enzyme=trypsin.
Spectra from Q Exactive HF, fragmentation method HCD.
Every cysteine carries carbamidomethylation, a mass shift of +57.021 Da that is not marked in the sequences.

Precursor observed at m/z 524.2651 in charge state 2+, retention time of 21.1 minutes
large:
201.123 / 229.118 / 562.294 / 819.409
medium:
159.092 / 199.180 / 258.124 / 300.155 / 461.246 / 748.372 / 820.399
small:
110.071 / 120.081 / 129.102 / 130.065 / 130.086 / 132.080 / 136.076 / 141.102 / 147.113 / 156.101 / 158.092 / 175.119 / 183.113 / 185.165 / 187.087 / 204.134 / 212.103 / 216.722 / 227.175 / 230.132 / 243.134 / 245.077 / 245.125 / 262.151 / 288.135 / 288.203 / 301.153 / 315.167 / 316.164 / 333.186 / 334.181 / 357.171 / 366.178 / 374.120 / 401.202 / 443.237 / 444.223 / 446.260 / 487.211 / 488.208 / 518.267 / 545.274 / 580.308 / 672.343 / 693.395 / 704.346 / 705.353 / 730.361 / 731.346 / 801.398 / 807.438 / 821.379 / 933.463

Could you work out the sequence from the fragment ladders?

Precursor: m/z 524.2651; charge: 2+; neutral mass: 1046.516 Da.

y ladder as read from the C-terminus, with water plus a proton (19.018) as the base:
y1 175.119: +156.101 = R
y2 262.151: +87.032 = S
y3 333.186: +71.035 = A
y4 461.246: +128.060 = Q
y5 562.294: +101.048 = T
y6 748.372: +186.078 = W
y7 819.409: +71.037 = A
What remains between the final y ion and the whole peptide (MH+)? 228.11 = a gap that fits D + L/I, or E + V (order open)

From the N-terminus, the b series, with one proton (1.007) as its origin:
b2 229.118: +228.111 = a gap that fits D + L/I, or E + V, or M + P (order open)
b3 300.155: +71.037 = A

These steps get as far as [gap 228.111]AWTQASR, leaving the gaps open.

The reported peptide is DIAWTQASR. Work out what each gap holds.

228.111 Da is DI, whose residues add up to 228.111.
The whole peptide comes to 1046.515 Da, against 1046.516 measured.

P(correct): 0.99
Interpreted peaks: 158.092 y1-NH3, 159.092 imm W, 175.119 y1, 201.123 a2, 229.118 b2, 245.125 y2-NH3, 258.124 internal-AW, 262.151 y2, 288.135 internal-WT, 300.155 b3, 316.164 y3-NH3, 333.186 y3, 366.178 y6-NH3(2+), 401.202 y7-H2O(2+), 443.237 y4-H2O, 444.223 y4-NH3, 461.246 y4, 562.294 y5, 730.361 y6-H2O, 731.346 y6-NH3, 748.372 y6, 801.398 y7-H2O, 819.409 y7